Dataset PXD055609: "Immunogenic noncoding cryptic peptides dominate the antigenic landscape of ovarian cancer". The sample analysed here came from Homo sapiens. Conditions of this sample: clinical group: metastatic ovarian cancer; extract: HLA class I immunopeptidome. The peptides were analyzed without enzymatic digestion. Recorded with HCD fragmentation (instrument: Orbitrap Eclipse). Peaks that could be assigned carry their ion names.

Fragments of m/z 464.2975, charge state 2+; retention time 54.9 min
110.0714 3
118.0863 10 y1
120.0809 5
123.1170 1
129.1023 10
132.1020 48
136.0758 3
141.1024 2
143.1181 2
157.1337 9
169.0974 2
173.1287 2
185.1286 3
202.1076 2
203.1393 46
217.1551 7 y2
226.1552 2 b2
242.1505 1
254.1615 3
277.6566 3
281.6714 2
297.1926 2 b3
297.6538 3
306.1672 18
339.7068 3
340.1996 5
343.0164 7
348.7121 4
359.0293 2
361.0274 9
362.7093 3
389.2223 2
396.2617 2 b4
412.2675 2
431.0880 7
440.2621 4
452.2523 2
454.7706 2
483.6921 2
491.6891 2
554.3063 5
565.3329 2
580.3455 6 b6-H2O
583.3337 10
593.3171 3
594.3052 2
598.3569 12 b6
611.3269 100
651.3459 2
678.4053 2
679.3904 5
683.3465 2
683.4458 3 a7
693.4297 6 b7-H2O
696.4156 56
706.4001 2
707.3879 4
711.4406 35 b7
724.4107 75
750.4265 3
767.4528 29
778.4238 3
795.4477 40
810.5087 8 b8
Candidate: KPAVTTLVV - 90%
Chemical formula: C43H78N10O12 | Calculated monoisotopic mass: 926.5801 Da | Precursor error: +0.4 ppm | Matched intensity: 14% | Bond coverage: 6 of 8 | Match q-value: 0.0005 | Taxon: Homo sapiens | Residues the ladder does not order: K1-P2
Probably co-isolated: RPSVNGLAL/2 at m/z 463.77, with y1 132.1020, y2 203.1393, b2 254.1615, b4 440.2621, b5 554.3063, b6 611.3269, b7 724.4107, b8 795.4477